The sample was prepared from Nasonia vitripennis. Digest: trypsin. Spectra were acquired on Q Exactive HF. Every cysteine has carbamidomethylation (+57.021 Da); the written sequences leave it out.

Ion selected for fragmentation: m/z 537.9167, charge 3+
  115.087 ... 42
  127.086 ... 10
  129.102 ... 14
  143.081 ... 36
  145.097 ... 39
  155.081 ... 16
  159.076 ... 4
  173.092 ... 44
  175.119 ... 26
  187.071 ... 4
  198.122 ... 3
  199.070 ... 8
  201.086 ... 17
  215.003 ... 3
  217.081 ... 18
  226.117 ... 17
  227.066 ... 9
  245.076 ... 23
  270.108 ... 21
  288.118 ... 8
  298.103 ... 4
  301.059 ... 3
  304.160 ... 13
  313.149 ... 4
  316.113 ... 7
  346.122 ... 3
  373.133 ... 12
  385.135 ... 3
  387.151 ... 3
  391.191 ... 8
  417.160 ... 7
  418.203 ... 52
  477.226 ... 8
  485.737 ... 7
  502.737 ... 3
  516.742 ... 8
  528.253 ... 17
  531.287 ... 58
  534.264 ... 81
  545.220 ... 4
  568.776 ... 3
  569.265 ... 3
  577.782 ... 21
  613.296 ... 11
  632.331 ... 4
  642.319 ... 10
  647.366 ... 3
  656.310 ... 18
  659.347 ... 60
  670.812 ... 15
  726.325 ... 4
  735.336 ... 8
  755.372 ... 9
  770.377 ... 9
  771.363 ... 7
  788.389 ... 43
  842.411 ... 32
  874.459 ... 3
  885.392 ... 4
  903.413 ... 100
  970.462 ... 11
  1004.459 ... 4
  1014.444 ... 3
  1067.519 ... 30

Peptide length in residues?
Peptide length = 15 residues.

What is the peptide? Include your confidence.
  AAEDASPQSVQHSER: 99%

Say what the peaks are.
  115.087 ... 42 a(2)
  127.086 ... 10 none
  129.102 ... 14 none
  143.081 ... 36 b(2)
  145.097 ... 39 none
  155.081 ... 16 none
  159.076 ... 4 none
  173.092 ... 44 none
  175.119 ... 26 y(1)
  187.071 ... 4 none
  198.122 ... 3 none
  199.070 ... 8 none
  201.086 ... 17 none
  215.003 ... 3 none
  217.081 ... 18 none
  226.117 ... 17 none
  227.066 ... 9 none
  245.076 ... 23 none
  270.108 ... 21 none
  288.118 ... 8 none
  298.103 ... 4 internal-AED-H2O
  301.059 ... 3 none
  304.160 ... 13 y(2)
  313.149 ... 4 internal-SPQ
  316.113 ... 7 internal-AED
  346.122 ... 3 none
  373.133 ... 12 none
  385.135 ... 3 none
  387.151 ... 3 b(4)
  391.191 ... 8 y(3)
  417.160 ... 7 none
  418.203 ... 52 none
  477.226 ... 8 y(8)-NH3++
  485.737 ... 7 y(8)++
  502.737 ... 3 none
  516.742 ... 8 none
  528.253 ... 17 y(4)
  531.287 ... 58 none
  534.264 ... 81 y(9)++
  545.220 ... 4 b(6)
  568.776 ... 3 y(10)-H2O++
  569.265 ... 3 y(10)-NH3++
  577.782 ... 21 y(10)++
  613.296 ... 11 y(11)++
  632.331 ... 4 none
  642.319 ... 10 none
  647.366 ... 3 none
  656.310 ... 18 y(5)
  659.347 ... 60 none
  670.812 ... 15 y(12)++
  726.325 ... 4 y(13)-H2O++
  735.336 ... 8 y(13)++
  755.372 ... 9 y(6)
  770.377 ... 9 none
  771.363 ... 7 none
  788.389 ... 43 none
  842.411 ... 32 y(7)
  874.459 ... 3 none
  885.392 ... 4 none
  903.413 ... 100 none
  970.462 ... 11 y(8)
  1004.459 ... 4 none
  1014.444 ... 3 none
  1067.519 ... 30 y(9)